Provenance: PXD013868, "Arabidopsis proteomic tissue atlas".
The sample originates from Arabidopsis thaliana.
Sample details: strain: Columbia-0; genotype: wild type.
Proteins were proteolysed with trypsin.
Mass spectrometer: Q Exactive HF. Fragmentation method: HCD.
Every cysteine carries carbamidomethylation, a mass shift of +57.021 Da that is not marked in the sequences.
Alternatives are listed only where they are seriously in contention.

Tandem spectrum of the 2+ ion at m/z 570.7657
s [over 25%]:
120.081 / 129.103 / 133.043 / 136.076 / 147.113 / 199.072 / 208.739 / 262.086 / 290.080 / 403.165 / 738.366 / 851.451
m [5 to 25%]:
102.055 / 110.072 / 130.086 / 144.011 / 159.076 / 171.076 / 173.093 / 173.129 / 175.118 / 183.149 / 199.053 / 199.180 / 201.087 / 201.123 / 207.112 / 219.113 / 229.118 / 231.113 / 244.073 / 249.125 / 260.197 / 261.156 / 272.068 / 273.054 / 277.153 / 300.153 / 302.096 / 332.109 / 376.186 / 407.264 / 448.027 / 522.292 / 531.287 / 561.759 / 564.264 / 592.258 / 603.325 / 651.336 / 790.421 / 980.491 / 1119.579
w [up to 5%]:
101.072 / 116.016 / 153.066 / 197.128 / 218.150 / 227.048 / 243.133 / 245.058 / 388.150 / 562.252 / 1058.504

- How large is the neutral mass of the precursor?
  Mass (neutral) 1139.517 Da, computed as (m/z − 1.00728) × 2.

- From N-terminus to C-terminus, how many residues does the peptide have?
  9 residues long.

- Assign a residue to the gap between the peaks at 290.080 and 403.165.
  That is a gap of 113.085, so it matches leucine or isoleucine (L/I) (residue mass 113.084).

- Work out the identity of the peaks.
  147.113 = y1; 260.197 = y2; 407.264 = y3; 522.292 = y4; 651.336 = y5; 738.366 = y6; 851.451 = y7; 980.491 = y8; 290.080 = b2; 403.165 = b3; 129.103 = y1-H2O; 130.086 = y1-NH3; 272.068 = b2-H2O; 133.043 = a1; 262.086 = a2; 561.759 = precursor-H2O++; 562.252 = precursor-NH3++; 173.129 = LS-CO internal; 201.123 = LS internal; 243.133 = EL internal; 332.109 = SED internal; 376.186 = DFL internal; 102.055 = imm(E); 120.081 = imm(F)

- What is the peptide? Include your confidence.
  {"CELSEDFLK": 0.99}

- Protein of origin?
  DNA topoisomerase 2 (TOP2, P30182), residues 394 to 402; it is shared, with other genes numbering 3.

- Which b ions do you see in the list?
  b2 and b3.